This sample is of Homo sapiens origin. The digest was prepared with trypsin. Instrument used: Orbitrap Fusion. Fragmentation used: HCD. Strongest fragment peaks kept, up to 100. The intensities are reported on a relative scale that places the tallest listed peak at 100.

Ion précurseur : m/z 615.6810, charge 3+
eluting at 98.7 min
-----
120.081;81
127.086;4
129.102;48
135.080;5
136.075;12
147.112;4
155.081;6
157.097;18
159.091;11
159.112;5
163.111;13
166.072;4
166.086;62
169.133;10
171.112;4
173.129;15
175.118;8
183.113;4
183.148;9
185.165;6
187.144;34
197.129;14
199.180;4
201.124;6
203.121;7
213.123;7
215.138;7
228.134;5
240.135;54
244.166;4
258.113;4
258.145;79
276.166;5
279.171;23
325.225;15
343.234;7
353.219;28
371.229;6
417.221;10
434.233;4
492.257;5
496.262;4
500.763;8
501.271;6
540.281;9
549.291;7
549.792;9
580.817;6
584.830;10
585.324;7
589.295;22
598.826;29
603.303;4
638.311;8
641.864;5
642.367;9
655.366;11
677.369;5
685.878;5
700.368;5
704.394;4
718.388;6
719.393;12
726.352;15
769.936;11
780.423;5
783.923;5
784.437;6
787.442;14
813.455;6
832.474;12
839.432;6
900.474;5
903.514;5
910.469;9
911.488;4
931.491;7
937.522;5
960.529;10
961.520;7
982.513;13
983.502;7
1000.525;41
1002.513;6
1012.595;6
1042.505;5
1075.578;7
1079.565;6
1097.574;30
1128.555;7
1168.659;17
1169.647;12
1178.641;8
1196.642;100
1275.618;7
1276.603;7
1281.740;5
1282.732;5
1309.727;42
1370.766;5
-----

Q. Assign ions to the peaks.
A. y1+ +F (166.086); y2+ +I (279.171); y9+ (961.520); b2+ +GV (157.097); b3+ +T (258.145); b4+ +I (371.229); b7+ +PYR (787.442); b9+ +PK (1012.595); b12++ +PSS (642.367); b13++ +S (685.878); b15++ +PV (783.923); y7-H2O+ (718.388); b3-H2O+ (240.135); b4-H2O+ (353.219); b8-NH3++ (434.233); b13-NH3++ (677.369); a2+ (129.102); a4+ (343.234); imm. F (120.081); imm. Y (136.075)

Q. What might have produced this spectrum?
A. GVTIPYRPKPSSSPVIF (confidence 99%)

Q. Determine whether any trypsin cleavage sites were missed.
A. No missed sites.

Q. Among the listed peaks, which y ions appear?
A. y1, y2 and y9.

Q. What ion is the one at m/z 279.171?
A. Ion: y2+. m/z: 279.171. Corresponds to the last 2 residues (IF), charge 1+.

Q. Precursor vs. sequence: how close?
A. With a calculated m/z of 615.6805, the error comes to +0.8 ppm.